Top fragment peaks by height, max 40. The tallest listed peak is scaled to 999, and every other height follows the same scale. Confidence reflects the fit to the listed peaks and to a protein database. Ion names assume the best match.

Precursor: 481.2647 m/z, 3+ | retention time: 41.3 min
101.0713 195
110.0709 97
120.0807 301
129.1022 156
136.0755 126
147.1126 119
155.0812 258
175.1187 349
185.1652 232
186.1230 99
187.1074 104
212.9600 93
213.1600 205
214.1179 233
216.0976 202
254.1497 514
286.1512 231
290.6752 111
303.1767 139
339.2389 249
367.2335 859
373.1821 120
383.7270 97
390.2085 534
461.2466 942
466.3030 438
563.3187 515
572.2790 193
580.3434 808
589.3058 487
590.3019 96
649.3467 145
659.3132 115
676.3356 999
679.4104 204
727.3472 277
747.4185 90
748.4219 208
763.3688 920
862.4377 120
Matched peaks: y1 (175.1187), y2 (303.1767), y3 (390.2085), y4 (461.2466), y5 (589.3058), y6 (676.3356), y7 (763.3688), y8 (862.4377), b2 (155.0812), b3 (254.1497), b4 (367.2335), b5 (466.3030), b6 (580.3434), b7 (679.4104), y2-NH3 (286.1512), y3-NH3 (373.1821), y5-NH3 (572.2790), y6-NH3 (659.3132), b6-NH3 (563.3187), a4 (339.2389), VI-CO internal (185.1652), VN-CO internal (186.1230), VS internal (187.1074), VI internal (213.1600), VN internal (214.1179), SQ internal (216.0976), Imm-Q (101.0713)
Proposed sequence: PGVIVNVSSQASQR
ID confidence: 99%
Formula: C60H104N20O21 | Error: +2.6 ppm | Intensity explained: 84% | Bond coverage: 12 of 13 | Protein: L-xylulose reductase (DCXR, Q1JP75) | Position in protein: 128-141 | Observed mass: 1440.772 Da | Cleavage: one end was not made by the enzyme | Order taken from the database: P1-G2

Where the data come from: Sample species: Bos taurus. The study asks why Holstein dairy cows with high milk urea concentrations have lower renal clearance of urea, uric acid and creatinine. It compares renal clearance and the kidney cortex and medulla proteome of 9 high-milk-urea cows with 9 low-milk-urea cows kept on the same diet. Conditions of this sample: strain: German Holstein; material: kidney cortex and medulla; medium: total mixed ration, 15% crude protein. The digestion used trypsin. Acquisition instrument: Q Exactive HF.